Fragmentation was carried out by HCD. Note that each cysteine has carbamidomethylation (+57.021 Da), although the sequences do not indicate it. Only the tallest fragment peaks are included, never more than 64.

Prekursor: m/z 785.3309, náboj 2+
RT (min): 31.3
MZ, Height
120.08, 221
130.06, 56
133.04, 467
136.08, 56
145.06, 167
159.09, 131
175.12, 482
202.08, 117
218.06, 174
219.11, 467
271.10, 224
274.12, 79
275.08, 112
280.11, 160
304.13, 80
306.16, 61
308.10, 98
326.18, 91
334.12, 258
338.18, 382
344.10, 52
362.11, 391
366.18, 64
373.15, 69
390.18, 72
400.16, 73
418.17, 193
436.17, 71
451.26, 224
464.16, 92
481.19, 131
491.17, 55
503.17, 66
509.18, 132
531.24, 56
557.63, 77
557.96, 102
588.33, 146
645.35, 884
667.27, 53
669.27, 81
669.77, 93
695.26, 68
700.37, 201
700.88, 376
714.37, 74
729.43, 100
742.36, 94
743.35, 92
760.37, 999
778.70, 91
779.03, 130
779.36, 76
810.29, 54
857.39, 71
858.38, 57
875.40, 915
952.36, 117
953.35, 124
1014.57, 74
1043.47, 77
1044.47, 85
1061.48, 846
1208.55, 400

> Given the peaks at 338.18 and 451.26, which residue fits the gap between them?
For a gap of 113.08, the match is leucine or isoleucine (L/I), with residue mass 113.08.

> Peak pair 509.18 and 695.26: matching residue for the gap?
Taking the difference yields 186.08, in agreement with tryptophan (W), residue mass 186.08.

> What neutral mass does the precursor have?
Taking the proton mass 1.00728 off the m/z and then multiplying by 2 gives 1568.647 Da.

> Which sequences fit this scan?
{"SGGCFWDN[+0.9840]GHLYR": 0.99}

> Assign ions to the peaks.
  760.37 y6
  875.40 y7
  645.35 y5
  1061.48 y8
  175.12 y1
  133.04 imm C(cam)
  1208.55 y9
  362.11 b4
  338.18 y2
  334.12 a4
  451.26 y3
  120.08 imm F
  218.06 int(GC)
  145.06 b2
  280.11 int(CF-28)
  588.33 y4
  509.18 b5
  159.09 imm W
  481.19 a5
  202.08 b3
  275.08 int(GGC)
  308.10 int(CF)
  743.35 y6-17
  1044.47 y8-18 isotope
  1043.47 y8-18
  857.39 y7-18
  695.26 b6
  858.38 y7-17
  136.08 imm Y
  531.24 y8(2+)
  491.17 b5-18
  810.29 b7
  667.27 a6
  344.10 b4-18

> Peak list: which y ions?
y1, y2, y3, y4, y5, y6, y7, y8 and y9.